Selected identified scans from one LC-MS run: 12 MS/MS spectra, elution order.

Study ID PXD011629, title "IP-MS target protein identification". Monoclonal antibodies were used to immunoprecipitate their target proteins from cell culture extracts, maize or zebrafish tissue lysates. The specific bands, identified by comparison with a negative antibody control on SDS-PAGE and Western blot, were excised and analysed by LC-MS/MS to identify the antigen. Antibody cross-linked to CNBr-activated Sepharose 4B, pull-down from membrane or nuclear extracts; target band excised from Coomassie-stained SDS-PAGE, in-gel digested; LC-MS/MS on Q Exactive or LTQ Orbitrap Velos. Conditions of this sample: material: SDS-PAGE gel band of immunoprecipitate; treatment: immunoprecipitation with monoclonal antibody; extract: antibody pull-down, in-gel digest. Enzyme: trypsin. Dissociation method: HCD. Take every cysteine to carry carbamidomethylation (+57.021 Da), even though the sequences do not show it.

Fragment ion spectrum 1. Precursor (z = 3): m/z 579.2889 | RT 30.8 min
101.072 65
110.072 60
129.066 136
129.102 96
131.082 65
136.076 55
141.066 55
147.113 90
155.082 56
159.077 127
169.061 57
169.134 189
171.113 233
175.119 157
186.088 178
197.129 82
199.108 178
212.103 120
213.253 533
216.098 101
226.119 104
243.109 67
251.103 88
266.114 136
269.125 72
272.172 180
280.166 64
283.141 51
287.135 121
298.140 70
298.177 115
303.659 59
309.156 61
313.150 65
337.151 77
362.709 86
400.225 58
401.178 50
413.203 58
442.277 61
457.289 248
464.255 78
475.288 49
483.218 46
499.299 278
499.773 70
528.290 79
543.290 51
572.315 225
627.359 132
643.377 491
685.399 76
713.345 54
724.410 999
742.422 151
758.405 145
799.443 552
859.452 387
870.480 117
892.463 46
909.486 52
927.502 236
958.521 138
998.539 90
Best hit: QGPAETGGQGQPQGPGLR with an M+1 precursor
Confidence: high
Residues the ladder does not order: Q1-G2, A4-E5, T6-Q9, G10-Q11, P15-L17
Peaks accounted for:
  101.072 a1
  169.061 b2-NH3
  175.119 y1
  186.088 b2
  212.103 int. GPG
  216.098 int. TGG
  226.119 int. GPA
  243.109 int. GGQ
  266.114 b3-NH3
  283.141 b3
  298.140 int. PAE
  337.151 b4-NH3
  362.709 y7(2+)
  442.277 y4
  483.218 b5
  499.299 y5
  627.359 y6
  724.410 y7
  892.463 y9-NH3
  909.486 y9

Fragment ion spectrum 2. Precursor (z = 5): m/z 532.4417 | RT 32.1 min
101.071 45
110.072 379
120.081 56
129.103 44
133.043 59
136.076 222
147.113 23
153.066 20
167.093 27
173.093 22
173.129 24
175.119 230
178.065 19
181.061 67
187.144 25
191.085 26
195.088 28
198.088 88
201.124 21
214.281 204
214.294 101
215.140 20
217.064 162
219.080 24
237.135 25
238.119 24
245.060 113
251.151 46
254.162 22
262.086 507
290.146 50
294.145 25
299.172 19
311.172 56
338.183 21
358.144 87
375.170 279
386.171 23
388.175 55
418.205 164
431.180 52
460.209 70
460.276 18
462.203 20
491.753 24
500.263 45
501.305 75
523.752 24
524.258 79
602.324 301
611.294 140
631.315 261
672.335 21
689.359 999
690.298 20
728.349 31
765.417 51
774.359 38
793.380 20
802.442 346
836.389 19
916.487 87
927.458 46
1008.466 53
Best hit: M(+15.99)ATLHCQESEGHPRPHYSWYR
Confidence: very high
Protein: Junctional adhesion molecule C (JAM3, Q9BX67)
Residues: 155-175
Species: Homo sapiens
Residues the ladder does not order: M1-A2, T3-E8, S9-E10, G11-H12, P13-R14, P15-H16
Peaks accounted for:
  101.071 immonium Q
  110.072 immonium H
  133.043 immonium C(cam)
  136.076 immonium Y
  175.119 y1
  191.085 a2
  219.080 b2
  338.183 y2
  524.258 y3
  611.294 y4
  631.315 y9(2+)
  728.349 y11(2+)
  774.359 y5
  836.389 y13(2+)
  1008.466 y7
Probable co-eluting peptide: M(+15.99)NLSAIQDR (2+, m/z 532.26): b2 262.086, y2 290.146, b3 375.170, y3 418.205, b4 462.203, y5 602.324, y6 689.359, y7 802.442, y8 916.487

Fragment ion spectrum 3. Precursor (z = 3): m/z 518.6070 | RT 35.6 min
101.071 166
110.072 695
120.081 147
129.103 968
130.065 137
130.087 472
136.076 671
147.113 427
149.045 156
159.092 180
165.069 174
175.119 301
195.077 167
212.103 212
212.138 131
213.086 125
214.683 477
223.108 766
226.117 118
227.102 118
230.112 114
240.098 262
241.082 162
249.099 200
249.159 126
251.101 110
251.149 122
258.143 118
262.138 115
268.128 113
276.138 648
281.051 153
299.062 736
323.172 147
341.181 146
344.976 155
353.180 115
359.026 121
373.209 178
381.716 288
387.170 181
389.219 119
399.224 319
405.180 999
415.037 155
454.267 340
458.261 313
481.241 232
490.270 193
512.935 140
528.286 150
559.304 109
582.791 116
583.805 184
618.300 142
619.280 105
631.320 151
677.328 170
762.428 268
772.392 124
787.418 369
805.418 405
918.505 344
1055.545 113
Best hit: QEIQHLFREPEK
Confidence: high
Protein: Dolichyl-diphosphooligosaccharide--protein glycosyltransferase subunit 2 (RPN2, P04844)
Residues: 524-535
Species: Homo sapiens
Residues the ladder does not order: Q1-Q4, F7-E9, P10-E11
Peaks accounted for:
  101.071 a1
  110.072 immonium H
  120.081 immonium F
  129.103 y1-H2O
  130.087 y1-NH3
  147.113 y1
  230.112 a2
  240.098 b2-H2O
  241.082 b2-NH3
  258.143 y2-H2O
  353.180 b3-H2O
  373.209 y3
  481.241 b4-H2O
  512.935 precursor-NH3(3+)
  528.286 y8(2+)
  582.791 b9-NH3(2+)
  583.805 y9-NH3(2+)
  618.300 b5-H2O
  619.280 b5-NH3
  631.320 b10-NH3(2+)
  787.418 y6-H2O
  805.418 y6
  918.505 y7

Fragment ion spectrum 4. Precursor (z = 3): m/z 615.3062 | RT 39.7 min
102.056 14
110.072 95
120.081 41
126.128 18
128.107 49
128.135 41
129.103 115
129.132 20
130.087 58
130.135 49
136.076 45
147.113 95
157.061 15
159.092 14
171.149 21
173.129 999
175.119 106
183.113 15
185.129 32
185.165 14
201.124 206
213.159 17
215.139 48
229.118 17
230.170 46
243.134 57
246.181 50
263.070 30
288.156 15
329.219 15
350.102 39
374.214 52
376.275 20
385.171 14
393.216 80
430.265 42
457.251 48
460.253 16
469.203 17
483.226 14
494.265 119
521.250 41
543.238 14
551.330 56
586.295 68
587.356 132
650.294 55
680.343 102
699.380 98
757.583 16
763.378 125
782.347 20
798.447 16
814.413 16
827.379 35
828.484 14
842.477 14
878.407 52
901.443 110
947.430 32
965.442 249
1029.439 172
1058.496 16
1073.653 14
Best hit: LDTHPAM(+15.99)VTVLEM(+15.99)GAAR
Confidence: high
Protein: Heat shock protein 75 kDa, mitochondrial (TRAP1, Q12931)
Residues: 603-619
Species: Homo sapiens
Residues the ladder does not order: L1-D2, T3-M7, V8-V10, G14-A16
Peaks accounted for:
  102.056 immonium E
  110.072 immonium H
  175.119 y1
  201.124 a2
  229.118 b2
  374.214 y4
  457.251 y5-CH4SO
  521.250 y5
  586.295 y6-CH4SO
  650.294 y6
  680.343 y13-H2O(2+)
  699.380 y7-CH4SO
  763.378 y7
  782.347 b7
  798.447 y8-CH4SO

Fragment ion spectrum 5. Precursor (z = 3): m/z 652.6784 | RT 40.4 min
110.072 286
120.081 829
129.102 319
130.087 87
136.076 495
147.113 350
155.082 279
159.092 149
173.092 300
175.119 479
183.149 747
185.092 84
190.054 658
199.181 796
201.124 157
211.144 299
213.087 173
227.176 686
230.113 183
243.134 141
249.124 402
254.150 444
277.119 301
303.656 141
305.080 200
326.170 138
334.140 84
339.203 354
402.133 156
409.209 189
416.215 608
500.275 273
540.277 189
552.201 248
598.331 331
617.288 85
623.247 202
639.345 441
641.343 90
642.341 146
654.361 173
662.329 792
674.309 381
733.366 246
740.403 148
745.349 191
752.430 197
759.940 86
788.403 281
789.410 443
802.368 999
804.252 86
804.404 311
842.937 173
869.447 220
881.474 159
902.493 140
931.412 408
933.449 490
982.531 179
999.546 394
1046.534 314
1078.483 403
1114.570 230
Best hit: ATVPLQSNVIEAAPDM(+15.99)KR
Confidence: high
Protein: DnaJ homolog subfamily C member 13 (DNAJC13, O75165)
Residues: 953-970
Species: Homo sapiens
Residues the ladder does not order: A1-T2, P4-V9, P14-K17
Peaks accounted for:
  155.082 b2-H2O
  173.092 b2
  175.119 y1
  254.150 b3-H2O
  598.331 y5-CH4SO
  662.329 y5
  733.366 y6
  740.403 y7-CH4SO
  804.404 y7
  842.937 y15(2+)
  869.447 y8-CH4SO
  933.449 y8
  982.531 y9-CH4SO
  1046.534 y9

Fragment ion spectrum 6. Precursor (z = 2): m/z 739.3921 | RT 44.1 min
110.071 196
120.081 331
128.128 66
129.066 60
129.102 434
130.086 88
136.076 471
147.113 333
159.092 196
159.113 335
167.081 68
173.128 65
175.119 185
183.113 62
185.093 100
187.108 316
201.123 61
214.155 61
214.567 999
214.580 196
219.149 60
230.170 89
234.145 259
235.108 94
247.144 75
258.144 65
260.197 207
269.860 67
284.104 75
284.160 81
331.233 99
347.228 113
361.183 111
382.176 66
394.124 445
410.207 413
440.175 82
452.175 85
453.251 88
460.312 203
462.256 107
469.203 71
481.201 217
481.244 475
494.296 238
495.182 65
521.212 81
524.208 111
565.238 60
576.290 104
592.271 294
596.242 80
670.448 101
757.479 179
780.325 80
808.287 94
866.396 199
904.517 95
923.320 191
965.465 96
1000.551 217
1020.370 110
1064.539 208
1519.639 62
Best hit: SVAGVCM(+15.99)SPITVIK
Confidence: very high
Protein: Mitochondrial glycine transporter (SLC25A38, Q96DW6)
Residues: 135-148
Species: Homo sapiens
Residues the ladder does not order: S1-V2, G4-V5, P9-I10, T11-V12
Peaks accounted for:
  129.102 y1-H2O
  130.086 y1-NH3
  147.113 y1
  159.113 a2
  187.108 b2
  258.144 b3
  260.197 y2
  460.312 y4
  670.448 y6
  757.479 y7
  904.517 y8
  1000.551 y9-CH4SO
  1064.539 y9

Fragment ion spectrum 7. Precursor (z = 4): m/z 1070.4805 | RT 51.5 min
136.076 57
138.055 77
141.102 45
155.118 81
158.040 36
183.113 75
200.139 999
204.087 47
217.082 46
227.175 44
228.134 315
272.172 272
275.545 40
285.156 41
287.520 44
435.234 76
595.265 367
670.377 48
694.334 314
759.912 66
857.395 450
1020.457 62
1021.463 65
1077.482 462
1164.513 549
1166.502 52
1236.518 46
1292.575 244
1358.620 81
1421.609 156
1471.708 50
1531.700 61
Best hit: NIGGDEDDKNIGSDEDHLSLKEFSELEQSGYYVCYPR
Confidence: high
Protein: T-cell surface glycoprotein CD3 epsilon chain (CD3E, P07766)
Residues: 65-101
Species: Homo sapiens
Residues the ladder does not order: N1-I2, G4-L26, P36-R37
Peaks accounted for:
  136.076 immonium Y
  200.139 a2
  217.082 int. SE
  228.134 b2
  272.172 y2
  285.156 b3
  435.234 y3
  595.265 y4
  694.334 y5
  857.395 y6
  1020.457 y7
  1021.463 y7 13C
  1077.482 y8
  1164.513 y9
  1292.575 y10
  1421.609 y11

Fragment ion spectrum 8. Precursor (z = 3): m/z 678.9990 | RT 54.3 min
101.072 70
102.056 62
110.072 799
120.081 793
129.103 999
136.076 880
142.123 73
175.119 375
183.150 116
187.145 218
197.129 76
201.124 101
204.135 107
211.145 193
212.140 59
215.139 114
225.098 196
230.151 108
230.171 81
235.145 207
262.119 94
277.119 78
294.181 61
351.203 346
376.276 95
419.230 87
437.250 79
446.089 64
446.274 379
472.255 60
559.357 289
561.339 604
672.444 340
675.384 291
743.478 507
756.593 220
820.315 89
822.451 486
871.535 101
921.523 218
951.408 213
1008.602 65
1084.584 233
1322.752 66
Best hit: DKESGM(+15.99)SSLYVFNPIFGK
Confidence: high
Protein: ER membrane protein complex subunit 1 (EMC1, Q8N766)
Residues: 593-610
Species: Homo sapiens
Residues the ladder does not order: D1-L9, P14-I15, G17-K18
Peaks accounted for:
  102.056 immonium E
  120.081 immonium F
  129.103 y1-H2O
  136.076 immonium Y
  204.135 y2
  351.203 y3
  446.274 y4-H2O
  472.255 int. FNPI
  561.339 y5
  675.384 y6
  820.315 b8-H2O
  822.451 y7
  921.523 y8
  951.408 b9
  1084.584 y9

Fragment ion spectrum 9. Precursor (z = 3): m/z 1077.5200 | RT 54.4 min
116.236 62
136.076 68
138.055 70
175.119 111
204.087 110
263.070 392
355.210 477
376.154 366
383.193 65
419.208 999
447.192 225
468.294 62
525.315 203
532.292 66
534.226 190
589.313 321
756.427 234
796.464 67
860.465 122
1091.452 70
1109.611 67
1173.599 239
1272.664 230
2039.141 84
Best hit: DM(+15.99)LASPSTSGQLSQFGASLYGQQSALGLPM(+15.99)R
Confidence: high
Protein: CCR4-NOT transcription complex subunit 2 (CNOT2, Q9NZN8)
Residues: 57-87
Species: Homo sapiens
Residues the ladder does not order: D1-M2, P6-Y20, G21-Q23, S24-L26, P29-M30
Peaks accounted for:
  136.076 immonium Y
  175.119 y1
  263.070 b2
  355.210 y3-CH4SO
  376.154 b3
  383.193 b4-CH4SO
  419.208 y3
  447.192 b4
  468.294 y4-CH4SO
  525.315 y5-CH4SO
  532.292 y4
  534.226 b5
  589.313 y5
  796.464 y8-CH4SO
  860.465 y8
  1109.611 y11-CH4SO
  1173.599 y11
  1272.664 y12-CH4SO

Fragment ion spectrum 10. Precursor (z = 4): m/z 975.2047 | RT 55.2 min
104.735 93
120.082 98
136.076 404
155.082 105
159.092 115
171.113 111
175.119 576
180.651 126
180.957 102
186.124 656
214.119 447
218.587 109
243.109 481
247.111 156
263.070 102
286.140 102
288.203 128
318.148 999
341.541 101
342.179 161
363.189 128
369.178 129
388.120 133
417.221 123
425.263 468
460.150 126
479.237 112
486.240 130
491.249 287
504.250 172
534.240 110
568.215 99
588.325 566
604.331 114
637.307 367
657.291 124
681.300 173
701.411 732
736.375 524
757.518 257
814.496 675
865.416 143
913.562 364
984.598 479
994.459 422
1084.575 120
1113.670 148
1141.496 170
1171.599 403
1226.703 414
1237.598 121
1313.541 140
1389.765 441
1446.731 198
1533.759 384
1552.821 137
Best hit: NQVHSAVEEM(+15.99)DGLDDVENSM(+15.99)LYYNQAVILYHLR
Confidence: very high
Protein: CCR4-NOT transcription complex subunit 10 (CNOT10, Q9H9A5)
Residues: 92-124
Species: Homo sapiens
Residues the ladder does not order: N1-Q2, S5-A6, D11-G12, L13-L21, N24-Q25
Peaks accounted for:
  136.076 immonium Y
  171.113 int. AV
  175.119 y1
  243.109 b2
  263.070 int. M(+15.99)D
  286.140 int. DGL
  288.203 y2
  342.179 b3
  425.263 y3
  479.237 b4
  588.325 y4
  637.307 b6
  701.411 y5
  736.375 b7
  814.496 y6
  865.416 b8
  913.562 y7
  984.598 y8
  994.459 b9
  1141.496 b10
  1226.703 y10
  1313.541 b12
  1389.765 y11
  1552.821 y12

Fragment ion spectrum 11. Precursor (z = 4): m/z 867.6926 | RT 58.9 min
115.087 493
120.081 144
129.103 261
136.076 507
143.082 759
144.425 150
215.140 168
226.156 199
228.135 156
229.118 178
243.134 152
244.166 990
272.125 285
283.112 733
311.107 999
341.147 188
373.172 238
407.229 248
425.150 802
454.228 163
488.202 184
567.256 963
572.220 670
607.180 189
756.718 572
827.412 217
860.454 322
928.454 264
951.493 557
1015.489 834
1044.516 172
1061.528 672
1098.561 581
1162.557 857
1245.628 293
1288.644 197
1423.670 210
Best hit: AAETDPGM(+15.99)VHLALGSDLTTLGLNLNSPENLYPK
Confidence: high
Residues the ladder does not order: P6-L22, N23-L24, N25-S26, P27-L30, P32-K33
Peaks accounted for:
  115.087 a2
  129.103 y1-H2O
  136.076 immonium Y
  143.082 b2
  226.156 y2-H2O
  244.166 y2
  272.125 b3
  341.147 int. PEN
  373.172 b4
  407.229 y3
  454.228 int. PENL
  488.202 b5
  860.454 y7
  1061.528 y9
  1288.644 y11

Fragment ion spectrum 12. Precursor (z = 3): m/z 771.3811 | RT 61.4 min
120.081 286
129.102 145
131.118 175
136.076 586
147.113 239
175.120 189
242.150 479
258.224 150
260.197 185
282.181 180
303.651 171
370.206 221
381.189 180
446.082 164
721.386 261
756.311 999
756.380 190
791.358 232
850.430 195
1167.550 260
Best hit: LQQYEEIIQSTEEFENALK
Confidence: high
Protein: Centromere/kinetochore protein zw10 homolog (ZW10, O43264)
Residues: 358-376
Species: Homo sapiens
Residues the ladder does not order: L1-Q2, Y4-E6, I7-Q9, S10-E12, F14-A17
Peaks accounted for:
  120.081 immonium F
  129.102 y1-H2O
  136.076 immonium Y
  147.113 y1
  242.150 b2
  260.197 y2
  370.206 b3
  721.386 y6
  791.358 b6
  850.430 y7
  1167.550 y10